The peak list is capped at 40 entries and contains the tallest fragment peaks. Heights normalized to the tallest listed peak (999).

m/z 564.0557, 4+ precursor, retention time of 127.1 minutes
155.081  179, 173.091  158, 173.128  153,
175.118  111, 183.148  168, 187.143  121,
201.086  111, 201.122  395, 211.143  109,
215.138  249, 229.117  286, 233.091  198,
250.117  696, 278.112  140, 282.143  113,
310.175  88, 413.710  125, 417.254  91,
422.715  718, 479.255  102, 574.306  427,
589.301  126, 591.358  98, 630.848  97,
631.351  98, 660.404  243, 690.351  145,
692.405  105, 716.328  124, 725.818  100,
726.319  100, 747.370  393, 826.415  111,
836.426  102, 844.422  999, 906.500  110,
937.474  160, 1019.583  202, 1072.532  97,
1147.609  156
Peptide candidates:
* NYLLQHVTIVDLPGTGDRNK	90%
Formula: C99H161N29O31 | Calculated monoisotopic mass: 2252.1913 Da | Intensity explained: 66% | Source protein: Nuclear GTPase SLIP-GC-like (LOC115575308, A0A671Y207) | Protein positions: 353-372 | Observed mass: 2252.194 Da | Residues the ladder does not order: N1-Y2, L3-V10, G16-D17, R18-K20
Marked peaks:
y3	417.254
y5	589.301
y6	690.351
y7	747.370
y8	844.422
y8^2	422.715
y8^3	282.143
y9^2	479.255
y10	1072.532
b2	278.112
y8-18	826.415
y8-18^2	413.710
a2	250.117
internal-PG	155.081
internal-VT-28	173.128
internal-LP-28	183.148
internal-TI-28	187.143
internal-VT	201.122
internal-LP	211.143
internal-TI	215.138
internal-DL	229.117

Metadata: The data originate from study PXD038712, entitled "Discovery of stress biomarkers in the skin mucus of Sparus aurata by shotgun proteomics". The sample material stems from Sparus aurata. Sample details: material: skin mucus; treatment: hypoxia. The peptides result from digestion with trypsin. Run on Q Exactive.